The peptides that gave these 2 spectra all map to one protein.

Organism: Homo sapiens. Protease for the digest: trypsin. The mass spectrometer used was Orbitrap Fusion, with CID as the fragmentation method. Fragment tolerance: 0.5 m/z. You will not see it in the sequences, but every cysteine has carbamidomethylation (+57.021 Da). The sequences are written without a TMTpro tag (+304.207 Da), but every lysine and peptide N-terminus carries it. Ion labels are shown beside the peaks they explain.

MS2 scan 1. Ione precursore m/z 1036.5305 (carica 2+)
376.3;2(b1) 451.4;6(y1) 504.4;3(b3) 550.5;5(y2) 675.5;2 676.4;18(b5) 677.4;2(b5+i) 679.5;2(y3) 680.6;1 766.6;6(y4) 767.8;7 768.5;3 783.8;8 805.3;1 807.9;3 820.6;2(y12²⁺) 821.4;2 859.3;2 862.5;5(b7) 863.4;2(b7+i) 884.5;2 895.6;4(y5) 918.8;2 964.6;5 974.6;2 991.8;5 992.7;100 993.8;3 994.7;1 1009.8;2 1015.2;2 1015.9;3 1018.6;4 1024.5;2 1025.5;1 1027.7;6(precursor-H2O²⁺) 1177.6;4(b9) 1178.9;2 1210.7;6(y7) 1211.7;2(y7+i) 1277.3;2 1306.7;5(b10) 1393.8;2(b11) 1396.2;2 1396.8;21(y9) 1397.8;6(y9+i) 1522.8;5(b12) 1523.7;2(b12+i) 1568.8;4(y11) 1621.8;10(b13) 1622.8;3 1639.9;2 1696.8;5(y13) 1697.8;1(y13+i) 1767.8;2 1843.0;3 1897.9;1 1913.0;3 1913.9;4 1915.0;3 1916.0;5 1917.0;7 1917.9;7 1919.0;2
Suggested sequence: AGAGDGEWEESEVK
Confidence: 99%

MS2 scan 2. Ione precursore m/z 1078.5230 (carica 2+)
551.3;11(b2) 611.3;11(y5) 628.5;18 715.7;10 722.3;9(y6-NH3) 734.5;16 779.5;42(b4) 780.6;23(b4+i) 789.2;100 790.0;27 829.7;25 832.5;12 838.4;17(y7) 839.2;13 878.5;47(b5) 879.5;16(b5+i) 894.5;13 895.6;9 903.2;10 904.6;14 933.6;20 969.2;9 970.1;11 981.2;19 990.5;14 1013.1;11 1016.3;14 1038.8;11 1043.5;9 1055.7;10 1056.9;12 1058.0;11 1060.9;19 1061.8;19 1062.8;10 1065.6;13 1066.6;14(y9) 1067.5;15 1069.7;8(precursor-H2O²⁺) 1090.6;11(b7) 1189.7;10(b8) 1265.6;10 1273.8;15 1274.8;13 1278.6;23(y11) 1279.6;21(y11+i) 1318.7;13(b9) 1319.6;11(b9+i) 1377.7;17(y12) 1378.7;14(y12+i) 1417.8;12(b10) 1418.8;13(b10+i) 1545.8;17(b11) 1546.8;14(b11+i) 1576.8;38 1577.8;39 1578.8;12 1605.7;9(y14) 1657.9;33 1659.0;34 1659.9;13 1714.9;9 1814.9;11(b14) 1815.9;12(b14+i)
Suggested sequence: MDIDVPDVEVQGPDWH
Confidence: 99%

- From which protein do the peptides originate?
  Neuroblast differentiation-associated protein AHNAK (AHNAK, Q09666).